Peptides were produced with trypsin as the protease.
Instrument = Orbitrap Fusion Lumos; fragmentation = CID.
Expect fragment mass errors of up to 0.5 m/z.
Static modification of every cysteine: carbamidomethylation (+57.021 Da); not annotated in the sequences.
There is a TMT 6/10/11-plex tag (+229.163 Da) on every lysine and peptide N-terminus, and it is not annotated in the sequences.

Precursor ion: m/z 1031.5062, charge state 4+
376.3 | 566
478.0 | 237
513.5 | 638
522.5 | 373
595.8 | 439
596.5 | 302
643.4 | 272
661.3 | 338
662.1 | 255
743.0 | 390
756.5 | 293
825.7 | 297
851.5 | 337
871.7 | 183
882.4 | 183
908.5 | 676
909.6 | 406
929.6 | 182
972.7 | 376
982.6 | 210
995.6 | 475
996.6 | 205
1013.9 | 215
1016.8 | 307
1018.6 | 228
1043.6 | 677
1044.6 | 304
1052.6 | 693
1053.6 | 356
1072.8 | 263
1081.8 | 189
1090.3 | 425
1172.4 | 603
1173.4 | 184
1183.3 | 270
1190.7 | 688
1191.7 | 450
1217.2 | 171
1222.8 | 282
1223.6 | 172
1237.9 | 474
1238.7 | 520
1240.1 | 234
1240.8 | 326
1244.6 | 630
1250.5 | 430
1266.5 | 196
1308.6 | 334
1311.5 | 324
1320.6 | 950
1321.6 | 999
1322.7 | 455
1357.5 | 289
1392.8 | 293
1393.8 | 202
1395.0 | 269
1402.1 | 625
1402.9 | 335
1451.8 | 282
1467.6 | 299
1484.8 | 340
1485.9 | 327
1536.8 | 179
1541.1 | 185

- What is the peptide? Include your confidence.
  1. GLNELDTAFMYCDGQSESILGSLGLGLGSGDCTVK: 0.99

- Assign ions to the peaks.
  376.3 (y1), 643.4 (b4), 756.5 (b5), 825.7 (y15++), 851.5 (y5), 882.4 (y16++), 908.5 (y6), 909.6 (y6 13C), 929.6 (y17-H2O++), 972.7 (b7), 995.6 (y7), 996.6 (y7 13C), 1043.6 (b8), 1044.6 (b8 13C), 1052.6 (y8), 1053.6 (y8 13C), 1090.3 (y20++), 1190.7 (b9), 1191.7 (b9 13C), 1222.8 (y10), 1223.6 (y10 13C), 1237.9 (b20++), 1240.1 (y23++), 1266.5 (b21++), 1320.6 (y24++), 1321.6 (b10), 1322.7 (b10 13C), 1392.8 (y12), 1393.8 (y12 13C), 1395.0 (b24++), 1402.1 (y25++), 1467.6 (y26++), 1484.8 (b11), 1485.9 (b11 13C), 1541.1 (y27++)

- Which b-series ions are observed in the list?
  b4, b5, b7, b8, b9, b10, b11, b20, b21 and b24.

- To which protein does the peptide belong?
  Aflatoxin B1 aldehyde reductase member 2 (Akr7a2, Q8CG45), residues 75 to 109.

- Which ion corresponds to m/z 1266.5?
  Ion: b21++. m/z: 1266.5. Corresponds to the first 21 residues (GLNELDTAFMYCDGQSESILG), charge 2+.

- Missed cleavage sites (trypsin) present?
  Count: 0.